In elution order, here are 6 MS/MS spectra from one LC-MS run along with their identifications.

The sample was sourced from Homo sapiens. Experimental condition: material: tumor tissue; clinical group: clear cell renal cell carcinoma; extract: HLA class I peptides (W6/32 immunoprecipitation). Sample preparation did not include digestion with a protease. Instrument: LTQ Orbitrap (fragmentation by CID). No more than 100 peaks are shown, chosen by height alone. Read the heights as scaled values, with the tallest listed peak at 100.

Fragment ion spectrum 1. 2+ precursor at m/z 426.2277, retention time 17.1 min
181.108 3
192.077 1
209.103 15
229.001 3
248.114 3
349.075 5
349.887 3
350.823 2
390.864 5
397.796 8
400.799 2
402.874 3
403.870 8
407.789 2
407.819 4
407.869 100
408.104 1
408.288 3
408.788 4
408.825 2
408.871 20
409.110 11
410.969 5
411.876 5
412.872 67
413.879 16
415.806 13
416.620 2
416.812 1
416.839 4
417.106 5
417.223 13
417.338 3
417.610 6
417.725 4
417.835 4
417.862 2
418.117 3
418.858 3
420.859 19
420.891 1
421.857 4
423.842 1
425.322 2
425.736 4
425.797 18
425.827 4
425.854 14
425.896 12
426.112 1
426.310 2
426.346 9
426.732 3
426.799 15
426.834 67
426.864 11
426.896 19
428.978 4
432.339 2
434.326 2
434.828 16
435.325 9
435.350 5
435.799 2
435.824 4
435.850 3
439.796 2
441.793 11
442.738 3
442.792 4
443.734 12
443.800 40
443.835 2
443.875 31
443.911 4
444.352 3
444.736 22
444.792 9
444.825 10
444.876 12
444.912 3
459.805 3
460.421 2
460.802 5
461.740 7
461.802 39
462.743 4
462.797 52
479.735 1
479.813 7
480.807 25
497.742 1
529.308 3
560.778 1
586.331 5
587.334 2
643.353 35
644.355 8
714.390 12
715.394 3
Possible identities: {"HAGGPVSAR": 0.90}
PTMs: none
Calculated mass: 850.4409 Da
Bond coverage: 4 of 8
Protein: Ectonucleotide pyrophosphatase/phosphodiesterase family member 3 (ENPP3, O14638)
Residues: 329-337
Species: Homo sapiens
Precursor neutral mass: 850.441 Da
Explained peaks: 181.108 a2; 209.103 b2; 248.114 b3-H2O; 417.223 precursor-H2O++; 417.725 precursor-H2O++ isotope; 529.308 y5; 586.331 y6; 587.334 y6 isotope; 643.353 y7; 644.355 y7 isotope; 714.390 y8; 715.394 y8 isotope

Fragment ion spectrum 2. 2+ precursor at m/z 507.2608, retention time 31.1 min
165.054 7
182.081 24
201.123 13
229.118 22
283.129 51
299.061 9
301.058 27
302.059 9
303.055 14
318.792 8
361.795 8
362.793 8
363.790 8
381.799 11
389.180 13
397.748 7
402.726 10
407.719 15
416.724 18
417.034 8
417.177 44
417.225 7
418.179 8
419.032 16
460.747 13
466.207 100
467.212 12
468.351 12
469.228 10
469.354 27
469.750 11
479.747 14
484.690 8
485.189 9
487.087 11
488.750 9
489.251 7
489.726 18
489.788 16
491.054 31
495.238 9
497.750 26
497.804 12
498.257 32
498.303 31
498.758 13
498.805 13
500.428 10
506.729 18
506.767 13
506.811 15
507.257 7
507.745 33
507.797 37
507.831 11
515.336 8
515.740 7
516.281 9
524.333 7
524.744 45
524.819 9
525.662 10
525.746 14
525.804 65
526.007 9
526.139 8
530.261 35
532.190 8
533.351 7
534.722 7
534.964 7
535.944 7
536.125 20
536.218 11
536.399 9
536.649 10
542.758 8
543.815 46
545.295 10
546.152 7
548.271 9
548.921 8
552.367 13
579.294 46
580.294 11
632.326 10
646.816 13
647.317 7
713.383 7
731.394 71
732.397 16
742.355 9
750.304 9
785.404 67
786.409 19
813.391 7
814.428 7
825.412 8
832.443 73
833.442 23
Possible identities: {"VEKSTSVTY": 0.99}
PTMs: none
Calculated mass: 1012.5077 Da
Bond coverage: 5 of 8
Protein: Versican core protein (VCAN, P13611)
Residues: 1574-1582
Species: Homo sapiens
Precursor neutral mass: 1012.507 Da
Explained peaks: 182.081 y1; 201.123 a2; 229.118 b2; 283.129 y2; 407.719 b8-H2O++; 416.724 b8++; 417.225 b8++ isotope; 469.228 y4; 498.257 precursor-H2O++; 498.758 precursor-H2O++ isotope; 545.295 b5; 632.326 b6; 713.383 b7-H2O; 731.394 b7; 732.397 b7 isotope; 785.404 y7; 786.409 y7 isotope; 814.428 b8-H2O; 832.443 b8; 833.442 b8 isotope

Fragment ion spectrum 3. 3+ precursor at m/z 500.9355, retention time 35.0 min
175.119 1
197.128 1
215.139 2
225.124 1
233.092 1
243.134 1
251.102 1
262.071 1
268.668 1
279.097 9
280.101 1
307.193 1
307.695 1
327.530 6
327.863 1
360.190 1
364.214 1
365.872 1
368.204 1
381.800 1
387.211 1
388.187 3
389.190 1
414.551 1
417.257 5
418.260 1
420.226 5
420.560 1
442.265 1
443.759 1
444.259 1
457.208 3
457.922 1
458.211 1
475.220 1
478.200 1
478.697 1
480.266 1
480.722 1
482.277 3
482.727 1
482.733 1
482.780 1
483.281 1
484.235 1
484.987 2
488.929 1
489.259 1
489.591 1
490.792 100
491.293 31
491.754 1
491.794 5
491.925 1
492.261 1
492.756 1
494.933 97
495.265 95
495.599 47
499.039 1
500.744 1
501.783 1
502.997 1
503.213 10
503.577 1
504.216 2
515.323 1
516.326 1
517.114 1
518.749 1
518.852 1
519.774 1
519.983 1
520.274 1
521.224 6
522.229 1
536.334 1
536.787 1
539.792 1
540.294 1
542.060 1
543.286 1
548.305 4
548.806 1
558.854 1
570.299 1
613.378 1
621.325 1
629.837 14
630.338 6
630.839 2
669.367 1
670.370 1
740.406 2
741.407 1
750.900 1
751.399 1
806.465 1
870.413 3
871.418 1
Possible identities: {"EIYDPRNPVNKR": 0.90}
PTMs: none
Calculated mass: 1499.7845 Da
Bond coverage: 10 of 11
Protein: Spliceosome-associated protein CWC27 homolog (CWC27, Q6UX04)
Residues: 445-456
Species: Homo sapiens
Precursor neutral mass: 1499.785 Da
Explained peaks: 175.119 y1; 197.128 internal-PV; 215.139 a2; 225.124 b2-H2O; 243.134 b2; 251.102 internal-YD-CO; 279.097 internal-YD; 280.101 internal-YD isotope; 307.193 y5++; 307.695 y5++ isotope; 364.214 y6++; 365.872 y9+++; 368.204 internal-PRN; 388.187 b3-H2O; 389.190 b3-H2O isotope; 417.257 y3; 418.260 y3 isotope; 420.226 y10+++; 420.560 y10+++ isotope; 442.265 y7++; 457.922 y11+++; 482.277 y8-NH3++; 482.780 y8-NH3++ isotope; 483.281 y8-NH3++ 2nd isotope; 484.235 b8-H2O++; 490.792 y8++; 491.293 y8++ isotope; 491.794 y8++ 2nd isotope; 494.933 precursor-H2O+++; 495.265 precursor-H2O+++ isotope; 495.599 precursor-H2O+++ 2nd isotope; 503.213 b4-H2O; 504.216 b4-H2O isotope; 516.326 y4; 521.224 b4; 522.229 b4 isotope; 539.792 y9-NH3++; 540.294 y9-NH3++ isotope; 548.305 y9++; 548.806 y9++ isotope; 613.378 y5; 621.325 y10-NH3++; 629.837 y10++; 630.338 y10++ isotope; 630.839 y10++ 2nd isotope; 750.900 precursor++; 751.399 precursor++ isotope; 870.413 b7-H2O; 871.418 b7-H2O isotope

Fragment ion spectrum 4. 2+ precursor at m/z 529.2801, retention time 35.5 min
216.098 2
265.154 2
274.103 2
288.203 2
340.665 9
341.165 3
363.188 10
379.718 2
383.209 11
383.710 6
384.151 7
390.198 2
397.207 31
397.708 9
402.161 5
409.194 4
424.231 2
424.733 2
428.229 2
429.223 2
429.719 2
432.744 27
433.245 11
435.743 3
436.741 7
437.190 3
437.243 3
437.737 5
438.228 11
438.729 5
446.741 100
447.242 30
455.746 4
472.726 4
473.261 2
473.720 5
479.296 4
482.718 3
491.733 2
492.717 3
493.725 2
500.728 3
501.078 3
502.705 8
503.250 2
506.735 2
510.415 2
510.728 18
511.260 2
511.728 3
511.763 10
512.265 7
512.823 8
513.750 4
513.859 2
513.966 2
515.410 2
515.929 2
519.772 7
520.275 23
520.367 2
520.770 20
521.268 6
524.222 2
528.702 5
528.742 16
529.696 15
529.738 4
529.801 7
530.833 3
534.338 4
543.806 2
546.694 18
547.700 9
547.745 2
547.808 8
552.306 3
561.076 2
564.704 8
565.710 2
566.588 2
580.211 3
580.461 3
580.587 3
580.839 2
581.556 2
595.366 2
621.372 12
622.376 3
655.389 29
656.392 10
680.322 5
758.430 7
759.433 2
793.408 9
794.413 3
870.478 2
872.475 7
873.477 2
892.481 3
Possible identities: {"GQNHSRIVF": 0.99}
PTMs: none
Calculated mass: 1056.5465 Da
Bond coverage: 7 of 8
Protein: Gem-associated protein 5 (GEMIN5, Q8TEQ6)
Residues: 330-338
Species: Homo sapiens
Precursor neutral mass: 1056.546 Da
Explained peaks: 265.154 y2; 340.665 b6++; 341.165 b6++ isotope; 379.718 y6++; 397.207 b7++; 397.708 b7++ isotope; 409.194 a4; 428.229 y7-NH3++; 436.741 y7++; 437.190 b4; 437.243 y7++ isotope; 437.737 b8-H2O++; 438.228 b8-NH3++; 438.729 b8-NH3++ isotope; 446.741 b8++; 447.242 b8++ isotope; 520.275 precursor-H2O++; 520.770 precursor-NH3++; 521.268 precursor-NH3++ isotope; 524.222 b5; 534.338 y4; 621.372 y5; 622.376 y5 isotope; 680.322 b6; 758.430 y6; 759.433 y6 isotope; 793.408 b7; 794.413 b7 isotope; 872.475 y7; 873.477 y7 isotope; 892.481 b8

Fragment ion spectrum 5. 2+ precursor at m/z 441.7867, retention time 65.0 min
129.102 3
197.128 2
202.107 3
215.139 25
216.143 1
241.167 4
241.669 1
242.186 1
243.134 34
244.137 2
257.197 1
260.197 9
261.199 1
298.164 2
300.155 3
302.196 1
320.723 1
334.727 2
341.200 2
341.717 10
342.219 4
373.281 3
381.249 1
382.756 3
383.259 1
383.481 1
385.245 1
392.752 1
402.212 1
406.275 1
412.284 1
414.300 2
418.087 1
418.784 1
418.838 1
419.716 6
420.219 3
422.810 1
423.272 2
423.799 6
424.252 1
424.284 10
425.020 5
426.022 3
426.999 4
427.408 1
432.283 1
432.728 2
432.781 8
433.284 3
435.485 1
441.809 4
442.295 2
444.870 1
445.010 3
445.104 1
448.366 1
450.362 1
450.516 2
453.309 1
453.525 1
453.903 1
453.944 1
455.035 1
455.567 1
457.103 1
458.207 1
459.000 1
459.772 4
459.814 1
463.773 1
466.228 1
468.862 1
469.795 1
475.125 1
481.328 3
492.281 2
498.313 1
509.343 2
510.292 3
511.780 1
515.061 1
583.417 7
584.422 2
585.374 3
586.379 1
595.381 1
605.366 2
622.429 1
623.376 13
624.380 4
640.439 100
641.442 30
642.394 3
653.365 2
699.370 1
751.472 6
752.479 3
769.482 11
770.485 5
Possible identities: {"IEGPIIKL": 0.85, "IEPGLLLK": 0.05}
Another sequence also explains some of the peaks.
PTMs: none
Calculated mass: 881.5586 Da
Bond coverage: 6 of 7
Protein: Structural maintenance of chromosomes flexible hinge domain-containing protein 1 (SMCHD1, A6NHR9)
Residues: 1352-1359
Species: Homo sapiens
Precursor neutral mass: 881.559 Da
Explained peaks, taking the likeliest candidate: 215.139 a2; 216.143 a2 isotope; 242.186 y2-H2O; 243.134 b2; 244.137 b2 isotope; 260.197 y2; 261.199 y2 isotope; 300.155 b3; 320.723 y6++; 373.281 y3; 381.249 internal-GPII; 385.245 y7++; 432.781 precursor-H2O++; 433.284 precursor-H2O++ isotope; 492.281 b5-H2O; 510.292 b5; 583.417 y5; 584.422 y5 isotope; 595.381 a6; 605.366 b6-H2O; 623.376 b6; 624.380 b6 isotope; 640.439 y6; 641.442 y6 isotope; 751.472 b7; 752.479 b7 isotope; 769.482 y7; 770.485 y7 isotope

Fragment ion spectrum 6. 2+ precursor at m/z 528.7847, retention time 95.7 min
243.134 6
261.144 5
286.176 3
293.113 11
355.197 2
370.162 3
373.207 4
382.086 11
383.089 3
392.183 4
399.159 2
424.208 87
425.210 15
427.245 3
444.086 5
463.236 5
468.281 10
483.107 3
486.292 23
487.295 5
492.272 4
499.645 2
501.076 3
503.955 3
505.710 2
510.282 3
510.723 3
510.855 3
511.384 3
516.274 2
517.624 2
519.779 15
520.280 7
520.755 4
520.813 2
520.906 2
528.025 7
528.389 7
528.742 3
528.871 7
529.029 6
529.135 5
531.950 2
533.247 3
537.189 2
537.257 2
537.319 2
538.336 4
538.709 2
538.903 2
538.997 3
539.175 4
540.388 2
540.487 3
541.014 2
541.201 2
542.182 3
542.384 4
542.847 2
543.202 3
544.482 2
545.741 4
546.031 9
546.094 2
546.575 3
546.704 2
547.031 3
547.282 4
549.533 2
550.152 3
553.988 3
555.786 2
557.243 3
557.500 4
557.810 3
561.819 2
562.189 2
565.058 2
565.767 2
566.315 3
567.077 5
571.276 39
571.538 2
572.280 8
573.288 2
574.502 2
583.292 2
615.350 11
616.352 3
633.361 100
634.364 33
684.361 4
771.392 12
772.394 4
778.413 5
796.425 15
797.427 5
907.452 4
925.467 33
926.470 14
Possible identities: {"TAISLFYEL": 0.99}
PTMs: none
Calculated mass: 1055.5539 Da
Bond coverage: 6 of 8
Protein: Elongation factor 2 (EEF2, P13639)
Residues: 73-81
Species: Homo sapiens
Precursor neutral mass: 1055.555 Da
Explained peaks: 243.134 y2-H2O; 261.144 y2; 286.176 b3; 293.113 internal-YE; 355.197 b4-H2O; 373.207 b4; 424.208 y3; 425.210 y3 isotope; 468.281 b5-H2O; 486.292 b5; 487.295 b5 isotope; 519.779 precursor-H2O++; 520.280 precursor-H2O++ isotope; 571.276 y4; 572.280 y4 isotope; 573.288 y4 2nd isotope; 615.350 b6-H2O; 616.352 b6-H2O isotope; 633.361 b6; 634.364 b6 isotope; 684.361 y5; 771.392 y6; 772.394 y6 isotope; 778.413 b7-H2O; 796.425 b7; 797.427 b7 isotope; 907.452 b8-H2O; 925.467 b8; 926.470 b8 isotope